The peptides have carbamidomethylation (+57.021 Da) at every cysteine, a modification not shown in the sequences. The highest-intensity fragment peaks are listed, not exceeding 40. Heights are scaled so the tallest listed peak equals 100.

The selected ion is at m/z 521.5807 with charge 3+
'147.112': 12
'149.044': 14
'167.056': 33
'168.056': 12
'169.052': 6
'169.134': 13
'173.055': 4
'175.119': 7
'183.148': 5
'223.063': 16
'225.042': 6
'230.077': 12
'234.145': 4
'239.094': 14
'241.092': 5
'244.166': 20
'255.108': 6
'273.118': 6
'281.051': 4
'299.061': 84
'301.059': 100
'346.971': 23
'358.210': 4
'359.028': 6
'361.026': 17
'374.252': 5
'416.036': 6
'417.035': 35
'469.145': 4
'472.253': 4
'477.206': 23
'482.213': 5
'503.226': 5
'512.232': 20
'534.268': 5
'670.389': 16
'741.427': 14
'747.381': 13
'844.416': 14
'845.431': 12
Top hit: NSM(ox)PLEQGGVYHSK 90%
Mods: oxidation on M3
Theoretical neutral mass: 1561.7195 Da
Explained intensity: 6%
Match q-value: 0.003
Neutral mass: 1561.720 Da
Marked peaks: 147.11: y(1); 234.15: y(2); 534.27: y(4); 747.38: y(7)

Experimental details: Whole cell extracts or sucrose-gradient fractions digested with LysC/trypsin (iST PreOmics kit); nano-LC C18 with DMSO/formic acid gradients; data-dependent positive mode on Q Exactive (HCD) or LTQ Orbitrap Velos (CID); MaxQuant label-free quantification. Proteolysis: trypsin. Fragmentation method: HCD.